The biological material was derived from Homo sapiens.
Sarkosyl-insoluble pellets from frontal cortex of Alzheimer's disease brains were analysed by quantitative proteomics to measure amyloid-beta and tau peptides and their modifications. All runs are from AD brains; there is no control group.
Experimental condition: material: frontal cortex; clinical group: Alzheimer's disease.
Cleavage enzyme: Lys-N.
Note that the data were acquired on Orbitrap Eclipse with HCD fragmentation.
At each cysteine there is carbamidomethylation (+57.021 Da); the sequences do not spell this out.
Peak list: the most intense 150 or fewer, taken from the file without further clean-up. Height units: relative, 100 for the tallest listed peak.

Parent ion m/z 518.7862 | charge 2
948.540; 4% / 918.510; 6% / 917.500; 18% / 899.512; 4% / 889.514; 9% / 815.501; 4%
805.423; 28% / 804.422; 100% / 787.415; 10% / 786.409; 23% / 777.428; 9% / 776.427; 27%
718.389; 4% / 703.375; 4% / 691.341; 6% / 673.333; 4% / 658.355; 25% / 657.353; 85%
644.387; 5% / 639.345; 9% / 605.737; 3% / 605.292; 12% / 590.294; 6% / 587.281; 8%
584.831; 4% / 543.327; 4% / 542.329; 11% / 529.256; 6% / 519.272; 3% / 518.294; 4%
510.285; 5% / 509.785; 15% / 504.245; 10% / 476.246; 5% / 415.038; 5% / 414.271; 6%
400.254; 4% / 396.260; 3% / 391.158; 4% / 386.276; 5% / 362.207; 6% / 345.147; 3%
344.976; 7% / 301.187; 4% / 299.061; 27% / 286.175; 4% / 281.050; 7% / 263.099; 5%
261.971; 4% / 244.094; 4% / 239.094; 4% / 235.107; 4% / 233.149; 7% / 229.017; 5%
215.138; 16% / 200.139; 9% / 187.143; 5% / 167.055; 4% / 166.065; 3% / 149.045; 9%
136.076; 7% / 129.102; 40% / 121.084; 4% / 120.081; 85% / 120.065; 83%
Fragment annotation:
120.065  y1
120.081  imm(F)
121.084  imm(F) iso1
200.139  b2
215.138  y2-H2O
233.149  y2
244.094  GAD internal
286.175  ATI internal
301.187  b3
362.207  y3-H2O
386.276  a4
391.158  GADF internal
396.260  b4-H2O
414.271  b4
509.785  precursor-H2O 2+
510.285  precursor-H2O 2+ iso1
542.329  b6
605.292  y6-H2O
639.345  b7-H2O
657.353  b7
658.355  b7 iso1
776.427  a8
777.428  a8 iso1
786.409  b8-H2O
787.415  b8-H2O iso1
804.422  b8
805.423  b8 iso1
889.514  a9
917.500  b9
918.510  b9 iso1
Top hit: KATIGADFLT (confidence 0.99)
Molecular formula: C47H77N11O15
Calculated monoisotopic mass: 1035.5601 Da
Error: -2.1 ppm
Matched intensity: 73%
Backbone bonds with an ion: 7 of 9
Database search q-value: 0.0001
From protein: Ras-related protein Rab-7a (RAB7A, P51149)
Protein positions: 38-47
Species: Homo sapiens
Precursor neutral mass: 1035.558 Da